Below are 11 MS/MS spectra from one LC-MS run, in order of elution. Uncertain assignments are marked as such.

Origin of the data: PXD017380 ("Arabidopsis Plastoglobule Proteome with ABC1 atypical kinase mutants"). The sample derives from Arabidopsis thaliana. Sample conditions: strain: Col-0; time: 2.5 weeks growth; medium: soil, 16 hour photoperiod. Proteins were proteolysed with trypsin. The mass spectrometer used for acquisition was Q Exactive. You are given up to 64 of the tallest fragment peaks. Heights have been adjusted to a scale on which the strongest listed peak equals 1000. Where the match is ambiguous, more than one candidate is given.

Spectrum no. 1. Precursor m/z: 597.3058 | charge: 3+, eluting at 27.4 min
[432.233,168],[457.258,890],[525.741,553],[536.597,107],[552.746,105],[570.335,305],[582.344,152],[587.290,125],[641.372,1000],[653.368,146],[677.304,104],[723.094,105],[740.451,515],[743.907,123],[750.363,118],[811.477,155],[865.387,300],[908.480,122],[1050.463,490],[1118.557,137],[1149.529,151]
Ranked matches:
1. GR[Methyl]GGSTGYDNAVALPAGGR (prob. 35%)
Labelled peaks:
| m/z | ion |
|---|---|
| 457.26 | y5 |
| 570.34 | y6 |
| 641.37 | y7 |
| 740.45 | y8 |
| 811.48 | y9 |
| 587.29 | b7 |
| 750.36 | b8 |
| 865.39 | b9 |
| 1050.46 | b11 |
| 525.74 | b11 2+ |
| 1149.53 | b12 |
| 908.48 | y10-NH3 |

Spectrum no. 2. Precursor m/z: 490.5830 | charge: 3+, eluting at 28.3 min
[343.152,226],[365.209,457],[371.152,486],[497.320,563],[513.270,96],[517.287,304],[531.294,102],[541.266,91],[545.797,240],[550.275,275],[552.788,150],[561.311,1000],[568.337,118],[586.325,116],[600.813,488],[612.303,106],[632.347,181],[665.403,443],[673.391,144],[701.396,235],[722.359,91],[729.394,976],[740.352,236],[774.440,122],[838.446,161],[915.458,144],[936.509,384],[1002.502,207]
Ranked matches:
1. GIAEPSGEPAPM[Oxidation]GLK (prob. 90%)
2. GIAEPSGEPAP[Oxidation]MGLK (prob. 10%)
Labelled peaks for the first candidate:
| m/z | ion |
|---|---|
| 561.31 | y5 |
| 632.35 | y6 |
| 729.39 | y7 |
| 365.21 | y7 2+ |
| 915.46 | y9 |
| 1002.50 | y10 |
| 550.28 | y11 2+ |
| 612.30 | b7 |
| 665.40 | y7-CH4SO |
| 541.27 | y11-H2O 2+ |

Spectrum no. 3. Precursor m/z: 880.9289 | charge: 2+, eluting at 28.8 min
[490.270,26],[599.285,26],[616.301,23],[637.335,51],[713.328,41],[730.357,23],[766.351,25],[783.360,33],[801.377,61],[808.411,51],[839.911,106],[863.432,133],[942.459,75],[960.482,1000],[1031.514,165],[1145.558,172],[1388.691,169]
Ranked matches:
1. ADSVSK[Formyl]NAPPEFQNTK (prob. 35%)
Labelled peaks:
| m/z | ion |
|---|---|
| 490.27 | y4 |
| 637.34 | y5 |
| 863.43 | y7 |
| 960.48 | y8 |
| 1031.51 | y9 |
| 1145.56 | y10 |
| 1388.69 | y12 |
| 616.30 | b6 |
| 801.38 | b8 |
| 942.46 | y8-H2O |
| 713.33 | b7-NH3 |
| 783.36 | b8-H2O |
| 599.29 | int(PPEFQ) |

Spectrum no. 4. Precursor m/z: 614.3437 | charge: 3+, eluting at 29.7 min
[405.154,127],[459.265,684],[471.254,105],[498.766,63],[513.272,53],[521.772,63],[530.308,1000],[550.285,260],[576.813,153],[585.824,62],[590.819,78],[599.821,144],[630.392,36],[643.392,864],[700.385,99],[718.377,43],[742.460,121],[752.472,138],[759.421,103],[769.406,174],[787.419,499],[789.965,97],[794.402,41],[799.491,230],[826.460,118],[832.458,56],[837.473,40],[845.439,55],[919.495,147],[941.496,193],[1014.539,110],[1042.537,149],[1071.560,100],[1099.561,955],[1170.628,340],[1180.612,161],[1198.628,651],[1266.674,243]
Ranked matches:
1. VM[Dioxidation]LRPASPGTGVIAGGAVR (prob. 85%)
Labelled peaks:
| m/z | ion |
|---|---|
| 459.27 | y5 |
| 530.31 | y6 |
| 643.39 | y7 |
| 742.46 | y8 |
| 799.49 | y9 |
| 789.97 | y17 2+ |
| 700.39 | b6 |
| 787.42 | b7 |
| 941.50 | b9 |
| 471.25 | b9 2+ |
| 1042.54 | b10 |
| 521.77 | b10 2+ |
| 1099.56 | b11 |
| 550.29 | b11 2+ |
| 1198.63 | b12 |
| 599.82 | b12 2+ |
| 513.27 | y6-NH3 |
| 769.41 | b7-H2O |
| 1180.61 | b12-H2O |
| 590.82 | b12-H2O 2+ |
| 759.42 | a7 |
| 1014.54 | a10 |
| 1071.56 | a11 |

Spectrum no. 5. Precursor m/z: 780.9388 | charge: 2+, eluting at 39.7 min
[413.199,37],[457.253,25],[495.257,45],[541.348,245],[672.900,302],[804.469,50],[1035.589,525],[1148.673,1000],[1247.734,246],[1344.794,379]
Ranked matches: no confident match

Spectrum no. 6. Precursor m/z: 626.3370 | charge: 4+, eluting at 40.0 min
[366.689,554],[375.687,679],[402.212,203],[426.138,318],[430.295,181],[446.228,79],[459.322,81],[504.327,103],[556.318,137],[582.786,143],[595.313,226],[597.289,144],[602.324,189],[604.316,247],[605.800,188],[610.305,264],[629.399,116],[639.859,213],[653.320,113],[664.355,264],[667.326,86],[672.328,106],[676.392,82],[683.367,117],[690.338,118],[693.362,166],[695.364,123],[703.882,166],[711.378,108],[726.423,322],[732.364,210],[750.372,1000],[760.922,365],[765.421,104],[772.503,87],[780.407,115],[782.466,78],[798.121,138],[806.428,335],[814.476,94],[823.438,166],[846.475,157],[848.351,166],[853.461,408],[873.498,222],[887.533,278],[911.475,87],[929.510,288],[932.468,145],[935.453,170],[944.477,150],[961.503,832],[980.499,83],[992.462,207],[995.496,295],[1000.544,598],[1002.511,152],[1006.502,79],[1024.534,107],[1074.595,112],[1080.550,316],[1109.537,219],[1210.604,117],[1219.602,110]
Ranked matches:
1. AVSIKPEAGVEGLNIADNAAQLIGK + an aluminium ion in place of three protons (+23.958 Da) (site open) (prob. 40%)
Labelled peaks:
| m/z | ion |
|---|---|
| 430.30 | y4 |
| 629.40 | y6 |
| 814.48 | y8 |
| 929.51 | y9 |
| 1000.54 | y10 |
| 1002.51 | y20 2+ |
| 711.38 | y21 3+ |
| 853.46 | b9 |
| 695.36 | b14 2+ |

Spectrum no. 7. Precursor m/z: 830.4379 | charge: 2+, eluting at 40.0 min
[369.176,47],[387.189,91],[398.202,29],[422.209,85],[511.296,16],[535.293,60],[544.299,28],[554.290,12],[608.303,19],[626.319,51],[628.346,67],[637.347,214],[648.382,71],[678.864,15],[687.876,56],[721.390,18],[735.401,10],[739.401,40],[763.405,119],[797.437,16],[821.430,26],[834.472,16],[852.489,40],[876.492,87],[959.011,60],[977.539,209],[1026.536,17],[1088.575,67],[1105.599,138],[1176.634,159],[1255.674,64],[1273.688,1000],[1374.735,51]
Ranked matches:
1. GDLTPAQTLDLLC[Propionamide]TK (prob. 75%)
Labelled peaks:
| m/z | ion |
|---|---|
| 422.21 | y3 |
| 535.29 | y4 |
| 648.38 | y5 |
| 763.41 | y6 |
| 876.49 | y7 |
| 977.54 | y8 |
| 1105.60 | y9 |
| 1176.63 | y10 |
| 1273.69 | y11 |
| 637.35 | y11 2+ |
| 1374.74 | y12 |
| 687.88 | y12 2+ |
| 387.19 | b4 |
| 1088.58 | y9-NH3 |
| 544.30 | y9-H2O 2+ |
| 1255.67 | y11-H2O |
| 628.35 | y11-H2O 2+ |
| 678.86 | y12-H2O 2+ |
| 369.18 | b4-H2O |
| 821.43 | precursor-H2O 2+ |
| 398.20 | int(TPAQ) |
| 626.32 | int(PAQTLD) |

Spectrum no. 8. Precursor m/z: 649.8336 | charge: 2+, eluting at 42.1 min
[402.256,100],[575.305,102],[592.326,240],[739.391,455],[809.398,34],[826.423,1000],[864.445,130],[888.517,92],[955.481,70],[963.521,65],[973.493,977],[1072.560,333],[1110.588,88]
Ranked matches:
1. EPVFSFW[Trp->Kynurenin]LNR (prob. 90%)
Labelled peaks:
| m/z | ion |
|---|---|
| 592.33 | y4 |
| 739.39 | y5 |
| 826.42 | y6 |
| 973.49 | y7 |
| 1072.56 | y8 |
| 809.40 | y6-NH3 |
| 955.48 | y7-H2O |

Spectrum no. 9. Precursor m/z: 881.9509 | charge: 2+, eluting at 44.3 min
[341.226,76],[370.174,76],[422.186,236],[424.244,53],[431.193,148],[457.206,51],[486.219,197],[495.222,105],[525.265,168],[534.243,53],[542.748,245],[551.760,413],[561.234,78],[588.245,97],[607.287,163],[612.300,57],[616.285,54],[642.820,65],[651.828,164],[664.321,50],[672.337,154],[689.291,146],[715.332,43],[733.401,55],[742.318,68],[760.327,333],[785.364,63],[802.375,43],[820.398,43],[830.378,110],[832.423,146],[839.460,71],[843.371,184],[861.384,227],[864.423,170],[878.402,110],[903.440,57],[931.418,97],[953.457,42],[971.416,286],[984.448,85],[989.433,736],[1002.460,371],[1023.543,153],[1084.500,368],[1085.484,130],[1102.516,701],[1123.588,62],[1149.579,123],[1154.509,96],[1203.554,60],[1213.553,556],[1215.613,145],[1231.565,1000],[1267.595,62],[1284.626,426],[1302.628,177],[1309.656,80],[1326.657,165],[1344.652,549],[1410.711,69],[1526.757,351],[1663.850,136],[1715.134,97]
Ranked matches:
1. LEPGQSW[Dioxidation]TATQLLSIS (prob. 40%)
Labelled peaks:
| m/z | ion |
|---|---|
| 525.27 | b5 |
| 612.30 | b6 |
| 830.38 | b7 |
| 931.42 | b8 |
| 1002.46 | b9 |
| 1231.57 | b11 |
| 1344.65 | b12 |
| 984.45 | b9-H2O |
| 1085.48 | b10-H2O |
| 1213.55 | b11-H2O |
| 1326.66 | b12-H2O |
| 1526.76 | b14-H2O |
| 802.38 | a7 |
| 370.17 | int(PGQS) |
| 588.25 | int(PGQSW[Dioxidation]) |
| 689.29 | int(PGQSW[Dioxidation]T) |

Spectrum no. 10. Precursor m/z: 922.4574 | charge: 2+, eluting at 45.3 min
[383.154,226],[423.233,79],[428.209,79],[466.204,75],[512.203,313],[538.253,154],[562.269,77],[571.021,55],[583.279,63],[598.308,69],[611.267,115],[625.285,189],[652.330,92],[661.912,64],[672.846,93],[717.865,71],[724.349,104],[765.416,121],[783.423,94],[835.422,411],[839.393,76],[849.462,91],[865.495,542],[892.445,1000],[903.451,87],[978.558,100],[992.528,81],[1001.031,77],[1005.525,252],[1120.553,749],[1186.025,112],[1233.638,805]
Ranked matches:
1. N[Ammonia-loss]GVEEVLDLGPLSDFEK (prob. 70%)
Labelled peaks:
| m/z | ion |
|---|---|
| 538.25 | y4 |
| 625.29 | y5 |
| 835.42 | y7 |
| 892.45 | y8 |
| 1005.53 | y9 |
| 1120.55 | y10 |
| 1233.64 | y11 |
| 383.15 | b4 |
| 512.20 | b5 |
| 611.27 | b6 |
| 724.35 | b7 |

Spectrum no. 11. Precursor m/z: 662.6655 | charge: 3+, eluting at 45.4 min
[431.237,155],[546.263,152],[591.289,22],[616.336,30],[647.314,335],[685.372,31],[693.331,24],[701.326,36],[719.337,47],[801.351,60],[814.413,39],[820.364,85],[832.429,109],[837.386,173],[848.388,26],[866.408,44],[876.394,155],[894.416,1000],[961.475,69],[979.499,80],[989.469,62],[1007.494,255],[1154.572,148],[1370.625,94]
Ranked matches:
1. LAGIGGFSEFLGW[Trp->Kynurenin]TDQQR (prob. 40%)
Labelled peaks:
| m/z | ion |
|---|---|
| 431.24 | y3 |
| 546.26 | y4 |
| 647.31 | y5 |
| 837.39 | y6 |
| 894.42 | y7 |
| 1007.49 | y8 |
| 1154.57 | y9 |
| 1370.63 | y11 |
| 616.34 | b7 |
| 832.43 | b9 |
| 979.50 | b10 |
| 820.36 | y6-NH3 |
| 876.39 | y7-H2O |
| 989.47 | y8-H2O |
| 685.37 | b8-H2O |
| 814.41 | b9-H2O |
| 961.48 | b10-H2O |